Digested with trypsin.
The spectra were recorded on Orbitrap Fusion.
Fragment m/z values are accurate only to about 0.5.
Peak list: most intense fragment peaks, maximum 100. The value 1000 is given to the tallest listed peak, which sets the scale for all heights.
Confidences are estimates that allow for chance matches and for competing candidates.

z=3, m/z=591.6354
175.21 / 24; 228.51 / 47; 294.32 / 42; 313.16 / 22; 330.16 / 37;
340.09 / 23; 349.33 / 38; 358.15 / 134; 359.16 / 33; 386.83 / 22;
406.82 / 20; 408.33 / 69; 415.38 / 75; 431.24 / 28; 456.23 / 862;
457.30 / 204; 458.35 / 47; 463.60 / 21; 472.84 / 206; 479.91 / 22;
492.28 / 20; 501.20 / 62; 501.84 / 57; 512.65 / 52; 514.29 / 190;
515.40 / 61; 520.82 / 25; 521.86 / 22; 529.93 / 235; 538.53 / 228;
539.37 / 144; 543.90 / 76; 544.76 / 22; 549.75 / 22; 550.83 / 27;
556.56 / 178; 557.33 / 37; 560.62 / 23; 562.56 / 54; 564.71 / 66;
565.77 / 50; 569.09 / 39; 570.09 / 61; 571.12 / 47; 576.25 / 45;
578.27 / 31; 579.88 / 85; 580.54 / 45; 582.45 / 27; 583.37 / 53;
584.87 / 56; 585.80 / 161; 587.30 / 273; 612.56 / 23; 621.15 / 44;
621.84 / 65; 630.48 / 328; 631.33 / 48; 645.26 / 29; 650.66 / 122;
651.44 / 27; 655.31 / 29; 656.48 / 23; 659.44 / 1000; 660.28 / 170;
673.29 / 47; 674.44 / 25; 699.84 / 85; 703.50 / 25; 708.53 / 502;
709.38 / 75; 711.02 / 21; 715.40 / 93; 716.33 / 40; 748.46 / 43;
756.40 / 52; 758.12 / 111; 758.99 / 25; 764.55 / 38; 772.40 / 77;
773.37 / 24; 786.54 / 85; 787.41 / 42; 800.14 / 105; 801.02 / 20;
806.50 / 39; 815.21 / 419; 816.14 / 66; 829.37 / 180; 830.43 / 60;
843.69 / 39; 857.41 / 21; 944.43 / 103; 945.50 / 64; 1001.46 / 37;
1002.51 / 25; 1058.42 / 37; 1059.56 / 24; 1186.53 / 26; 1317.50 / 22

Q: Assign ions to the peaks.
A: 175.21 (y1 +R); 456.23 (y4 +PLA); 587.30 (y5 +M); 715.40 (y6 +Q); 772.40 (y7 +G); 829.37 (y8 +G); 479.91 (y9++ +E); 630.48 (y12++ +PGF); 708.53 (y13++ +R); 758.12 (y14++ +V); 786.54 (y15++ +G); 815.21 (y16++ +G); 358.15 (b5); 514.29 (b6 +R); 408.33 (b9++ +PGF); 944.43 (b10 +E); 1001.46 (b11 +G); 501.20 (b11++); 1058.42 (b12 +G); 529.93 (b12++); 1186.53 (b13 +Q); 1317.50 (b14 +M); 659.44 (b14++); 800.14 (b17++ +PLA); 340.09 (b5-H2O); 472.84 (b10++ or y13+++); 585.80 (p-H2O+++); 457.30 (y4 isotope); 515.40 (b6 isotope); 716.33 (y6 isotope); 773.37 (y7 isotope); 830.43 (y8 isotope); 945.50 (b10 isotope); 1002.51 (b11 isotope); 1059.56 (b12 isotope)

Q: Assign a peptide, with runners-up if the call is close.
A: SGGGVRPGFEGGQMPLAR
Conf.: 99%

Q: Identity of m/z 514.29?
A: Ion: b6. m/z: 514.29. Corresponds to the first 6 residues (SGGGVR), charge 1+.

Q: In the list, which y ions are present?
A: y1, y4, y5, y6, y7, y8, y9, y12, y13, y14, y15 and y16.

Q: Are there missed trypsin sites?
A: No, none.

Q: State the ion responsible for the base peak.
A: Ion b14++ is the peak at m/z 659.44: the first 14 residues (SGGGVRPGFEGGQM), charge 2+.